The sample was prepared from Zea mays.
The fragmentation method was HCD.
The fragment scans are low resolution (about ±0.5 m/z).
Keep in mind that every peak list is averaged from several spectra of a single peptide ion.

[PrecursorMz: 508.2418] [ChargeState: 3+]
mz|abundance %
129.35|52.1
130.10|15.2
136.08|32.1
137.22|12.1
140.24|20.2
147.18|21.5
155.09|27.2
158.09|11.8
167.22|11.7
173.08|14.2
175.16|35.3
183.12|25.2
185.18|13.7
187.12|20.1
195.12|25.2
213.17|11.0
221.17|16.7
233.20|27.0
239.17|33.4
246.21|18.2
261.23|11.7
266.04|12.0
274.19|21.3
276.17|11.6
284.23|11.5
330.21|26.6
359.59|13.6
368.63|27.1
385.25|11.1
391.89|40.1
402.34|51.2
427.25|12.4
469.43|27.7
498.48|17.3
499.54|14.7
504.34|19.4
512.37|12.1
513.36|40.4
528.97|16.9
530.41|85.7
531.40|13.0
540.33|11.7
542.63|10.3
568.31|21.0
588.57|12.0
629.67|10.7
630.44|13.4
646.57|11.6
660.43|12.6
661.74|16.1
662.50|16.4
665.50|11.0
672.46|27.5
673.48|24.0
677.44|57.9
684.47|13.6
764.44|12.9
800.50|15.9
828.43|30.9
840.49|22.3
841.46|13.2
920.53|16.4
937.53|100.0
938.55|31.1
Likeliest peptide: EAM[Oxidation]THPYFQQVR
Match probability: 99%
Molecular formula: C67H99N19O20S
Stretches of unproven order: E1-M3, T4-H5
What each peak is: 136.08 = immonium Y, 158.09 = y1-NH3, 173.08 = a2, 175.16 = y1, 183.12 = b2-H2O, 274.19 = y2, 385.25 = y3-NH3, 402.34 = y3, 469.43 = y7 2+, 512.37 = y4-H2O, 513.36 = y4-NH3, 530.41 = y4, 531.40 = y4 isotope, 568.31 = b5-H2O, 588.57 = y9 2+, 660.43 = y5-NH3, 677.44 = y5, 828.43 = b7-H2O, 840.49 = y6, 841.46 = y6 isotope, 920.53 = y7-NH3, 937.53 = y7, 938.55 = y7 isotope